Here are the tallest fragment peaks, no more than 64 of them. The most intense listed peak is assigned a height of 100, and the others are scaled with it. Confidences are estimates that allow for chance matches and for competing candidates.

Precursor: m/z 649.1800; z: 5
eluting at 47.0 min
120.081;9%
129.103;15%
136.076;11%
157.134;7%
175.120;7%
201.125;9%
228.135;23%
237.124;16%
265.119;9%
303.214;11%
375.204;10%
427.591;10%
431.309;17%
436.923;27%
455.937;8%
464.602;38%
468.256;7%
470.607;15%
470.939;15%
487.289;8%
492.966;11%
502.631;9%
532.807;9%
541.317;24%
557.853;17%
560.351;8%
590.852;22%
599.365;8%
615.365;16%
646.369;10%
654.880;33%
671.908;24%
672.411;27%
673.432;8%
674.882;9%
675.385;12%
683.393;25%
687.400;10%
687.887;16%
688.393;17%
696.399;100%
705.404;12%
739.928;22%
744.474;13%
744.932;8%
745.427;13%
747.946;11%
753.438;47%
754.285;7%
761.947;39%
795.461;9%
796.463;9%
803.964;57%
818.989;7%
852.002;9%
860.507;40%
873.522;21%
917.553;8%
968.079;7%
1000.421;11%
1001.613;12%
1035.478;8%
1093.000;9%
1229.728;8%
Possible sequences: {"EARRRAVIEVQTLITYIDLKEALEKRK": 0.99}
PTMs: none
Formula: C143H249N43O42
Calculated mass: 3240.8670 Da
Error: -1.1 ppm
Matched intensity: 68%
Species: Homo sapiens
Explained peaks:
y_1-H2O+ 129.10
imm(Y) 136.08
internal VQ 228.14
internal TY-CO 237.12
internal TY 265.12
y_2+ 303.21
y_3+ 431.31
b_11+++ 436.92
b_12+++ 470.61
b_12+++ isotope 470.94
y_12+++ 502.63
b_9-NH3++ 532.81
b_9++ 541.32
y_9++ 557.85
y_4+ 560.35
b_10++ 590.85
y_10++ 615.37
b_11-NH3++ 646.37
b_11++ 654.88
y_11++ 671.91
y_11++ isotope 672.41
y_5+ 673.43
b_12-H2O++ 696.40
b_12++ 705.40
y_6+ 744.47
y_12-NH3++ 744.93
y_12++ 753.44
b_13++ 761.95
y_13++ 803.96
y_14-NH3++ 852.00
y_14++ 860.51
y_7+ 873.52
y_8+ 1001.61
y_10+ 1229.73

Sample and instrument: Species sampled: Homo sapiens. The digest was prepared with trypsin. Peptide fragmentation: HCD.